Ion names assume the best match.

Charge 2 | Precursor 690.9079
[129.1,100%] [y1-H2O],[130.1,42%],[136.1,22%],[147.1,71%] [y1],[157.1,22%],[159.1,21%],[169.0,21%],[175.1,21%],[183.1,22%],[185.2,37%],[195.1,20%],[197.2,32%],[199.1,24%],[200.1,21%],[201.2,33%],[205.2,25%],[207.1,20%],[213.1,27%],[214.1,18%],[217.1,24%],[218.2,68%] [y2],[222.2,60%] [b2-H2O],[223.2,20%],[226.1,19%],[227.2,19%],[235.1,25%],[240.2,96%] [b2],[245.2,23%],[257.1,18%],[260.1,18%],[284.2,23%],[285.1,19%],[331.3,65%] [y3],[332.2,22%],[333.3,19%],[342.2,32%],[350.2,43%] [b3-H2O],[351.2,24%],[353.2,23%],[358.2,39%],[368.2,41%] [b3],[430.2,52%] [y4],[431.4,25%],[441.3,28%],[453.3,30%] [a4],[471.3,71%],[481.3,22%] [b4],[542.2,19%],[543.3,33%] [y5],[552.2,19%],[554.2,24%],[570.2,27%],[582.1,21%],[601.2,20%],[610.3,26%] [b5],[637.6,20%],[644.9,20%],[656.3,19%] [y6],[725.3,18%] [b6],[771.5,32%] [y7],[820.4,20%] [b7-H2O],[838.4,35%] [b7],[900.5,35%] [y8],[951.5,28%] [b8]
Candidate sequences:
#1 [-17.0265]-QKQLEDILVLAK: 99%
PTMs: ammonia loss on the N-terminus; Formula: C63H109N15O19; Explained intensity: 45%; Cleavages seen: 10 of 11; Organism: Mus musculus

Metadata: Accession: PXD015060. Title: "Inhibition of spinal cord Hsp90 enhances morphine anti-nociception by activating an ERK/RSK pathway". Biological source: Mus musculus. The sample: material: spinal cord lysate; extract: SDS-PAGE gel slice, in-gel trypsin digest. Measurements were performed with Orbitrap Fusion Lumos as the instrument. The fragment scans are low resolution (about ±0.5 m/z).